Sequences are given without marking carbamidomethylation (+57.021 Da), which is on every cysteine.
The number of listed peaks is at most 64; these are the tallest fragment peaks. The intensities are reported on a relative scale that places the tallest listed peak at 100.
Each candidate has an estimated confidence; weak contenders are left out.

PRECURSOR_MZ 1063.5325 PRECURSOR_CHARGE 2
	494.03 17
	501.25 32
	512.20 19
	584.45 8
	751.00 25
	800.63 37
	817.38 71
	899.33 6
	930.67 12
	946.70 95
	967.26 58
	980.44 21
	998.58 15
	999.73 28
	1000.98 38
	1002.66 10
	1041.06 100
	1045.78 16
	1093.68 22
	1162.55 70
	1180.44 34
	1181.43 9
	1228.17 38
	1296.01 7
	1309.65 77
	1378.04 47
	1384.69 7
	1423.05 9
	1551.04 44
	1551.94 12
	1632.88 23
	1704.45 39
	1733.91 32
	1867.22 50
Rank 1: ADLEM(ox)QIESLTE(me)ELAYLK (prob. 0.20); alternatively ADLEM(ox)QIESLTEE(me)LAYLK (prob. 0.20)
The fragments leave the site open.
Observed mass: 2125.050 Da
What each peak is under the best match:
- y(4), 494.03
- y(8), 980.44
- y(9) +L, 1093.68
- y(10) +S, 1180.44
- y(11) +E, 1309.65
- y(12) +I, 1423.05
- y(13) +Q, 1551.04
- b(7), 817.38
- b(8) +E, 946.70
- b(14), 1632.88
- y(10)+i, 1181.43
- y(13)+i, 1551.94

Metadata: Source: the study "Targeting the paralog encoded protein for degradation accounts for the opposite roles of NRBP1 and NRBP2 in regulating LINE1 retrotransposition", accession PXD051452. Sample species: Homo sapiens. Sample conditions: strain: MCF-7; material: cells; extract: immunoprecipitate, in-gel trypsin digest. Proteins were subjected to digestion with trypsin. Fragment masses are of low resolution, good to about 0.5 m/z.